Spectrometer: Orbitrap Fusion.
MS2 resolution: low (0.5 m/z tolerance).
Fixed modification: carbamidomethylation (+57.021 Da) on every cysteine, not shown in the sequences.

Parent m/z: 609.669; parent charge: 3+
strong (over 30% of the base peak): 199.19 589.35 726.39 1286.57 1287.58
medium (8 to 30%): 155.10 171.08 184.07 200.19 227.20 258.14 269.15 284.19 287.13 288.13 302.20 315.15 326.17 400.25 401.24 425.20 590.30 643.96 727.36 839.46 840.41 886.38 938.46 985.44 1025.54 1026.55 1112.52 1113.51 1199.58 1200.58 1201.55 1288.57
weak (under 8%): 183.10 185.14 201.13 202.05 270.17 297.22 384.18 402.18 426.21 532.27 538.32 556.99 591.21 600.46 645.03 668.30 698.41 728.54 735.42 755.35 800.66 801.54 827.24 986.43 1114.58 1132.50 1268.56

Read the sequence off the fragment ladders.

Neutral precursor mass: 1825.985 Da, from m/z 609.669 at charge 3+.

Here is the y series, read from the C-terminus and starting from water plus a proton (19.018):
y 155.10: +136.08 = a gap that this step does not resolve
y 302.20: +147.10 = F
y 401.24: +99.04 = V
y 532.27: +131.03 = M
y 589.35: +57.08 = G
y 726.39: +137.04 = H
y 839.46: +113.07 = L/I
y 938.46: +99.00 = V
y 1025.54: +87.08 = S
y 1112.52: +86.98 = S
y 1199.58: +87.06 = S
y 1286.57: +86.99 = S
From the last y ion to the whole peptide (MH+): 540.42 = a gap that this step does not resolve

b ladder from the N-terminus, baseline proton = 1.007:
b2 227.20: +226.19 = a gap, perhaps E + P, or L/I + L/I
b3 284.19: +56.99 = G

The complement of y 1286.57 lies 257.24 from b 284.19: a gap, perhaps A + W, or C(+57.02) + P, or E + K/Q, or R + T

Reading, N- to C-terminus: [226.19]G[257.24]SSSSVLHGMVF[136.08] (unresolved stretches are given as masses). Mass does not tell L from I, so L stands for either.

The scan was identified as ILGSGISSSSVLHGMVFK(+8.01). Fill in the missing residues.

IL weighs 226.168, for the gap of 226.19.
SGI weighs 257.138, for the gap of 257.24.
K(+8.01) weighs 136.109, for the gap of 136.08.
Calculated mass 1825.985 Da; observed 1825.985 Da.

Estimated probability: 0.99
Annotated peaks:
155.10 → y1
302.20 → y2
401.24 → y3
532.27 → y4
589.35 → y5
726.39 → y6
839.46 → y7
938.46 → y8
1025.54 → y9
1112.52 → y10
556.99 → y10^2
1199.58 → y11
1286.57 → y12
643.96 → y12^2
227.20 → b2
284.19 → b3
384.18 → y3-NH3
1268.56 → y12-H2O
199.19 → a2
400.25 → a5
590.30 → y5 M+1
727.36 → y6 M+1
840.41 → y7 M+1
1026.55 → y9 M+1
1113.51 → y10 M+1
1200.58 → y11 M+1
1287.58 → y12 M+1